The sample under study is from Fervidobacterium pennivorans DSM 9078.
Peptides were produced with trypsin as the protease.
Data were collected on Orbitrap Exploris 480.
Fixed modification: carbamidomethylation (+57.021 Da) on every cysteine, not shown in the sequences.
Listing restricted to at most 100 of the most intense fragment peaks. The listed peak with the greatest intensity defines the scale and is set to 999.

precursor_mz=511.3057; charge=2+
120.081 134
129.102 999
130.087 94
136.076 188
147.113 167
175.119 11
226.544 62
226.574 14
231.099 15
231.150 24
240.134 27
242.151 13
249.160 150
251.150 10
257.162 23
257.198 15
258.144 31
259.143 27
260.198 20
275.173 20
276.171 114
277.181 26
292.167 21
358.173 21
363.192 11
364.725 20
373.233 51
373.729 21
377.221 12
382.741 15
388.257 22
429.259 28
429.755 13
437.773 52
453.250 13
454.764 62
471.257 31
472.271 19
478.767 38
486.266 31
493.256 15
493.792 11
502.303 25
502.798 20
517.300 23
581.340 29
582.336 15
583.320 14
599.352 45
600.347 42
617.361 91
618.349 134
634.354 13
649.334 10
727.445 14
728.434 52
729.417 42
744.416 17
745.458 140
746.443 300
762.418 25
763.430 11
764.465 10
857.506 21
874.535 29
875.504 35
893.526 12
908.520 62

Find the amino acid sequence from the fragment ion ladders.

The precursor ion (m/z 511.3057, charge 2+) has a neutral mass of 1020.597 Da.

For the y series, read from the C-terminus and start from water plus a proton (19.018):
y1 147.113: +128.095 = K
y2 275.173: +128.060 = Q
y3 388.257: +113.084 = L/I
y4 517.300: +129.043 = E
y5 618.349: +101.049 = T
y6 746.443: +128.094 = K
y7 874.535: +128.092 = K
Final y -> MH+: 147.07 = F

From the N-terminus, the b series, with one proton (1.007) as its origin:
b2 276.171: +275.164 = a gap consistent with F + K
b(n) 634.354: +358.183 = an open gap
b(n) 875.504: +241.150 = a gap consistent with L/I + Q
From the final b ion to the full peptide (MH+, water subtracted): 128.09 = K

Peptide matched to the spectrum: FKKTELQK, computed mass 1020.597 Da. These steps cannot tell L from I.

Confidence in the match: firm, 99%
Peak assignments: 120.081 -> Imm-F, 129.102 -> y1-H2O, 130.087 -> y1-NH3, 147.113 -> y1, 257.162 -> y2-H2O, 258.144 -> y2-NH3, 259.143 -> b2-NH3, 275.173 -> y2, 276.171 -> b2, 364.725 -> y6-H2O^2+, 373.729 -> y6^2+, 388.257 -> y3, 429.259 -> y7-NH3^2+, 437.773 -> y7^2+, 502.303 -> prec-H2O^2+, 502.798 -> prec-NH3^2+, 517.300 -> y4, 600.347 -> y5-H2O, 618.349 -> y5, 634.354 -> b5, 728.434 -> y6-H2O, 746.443 -> y6, 857.506 -> y7-NH3, 874.535 -> y7, 875.504 -> b7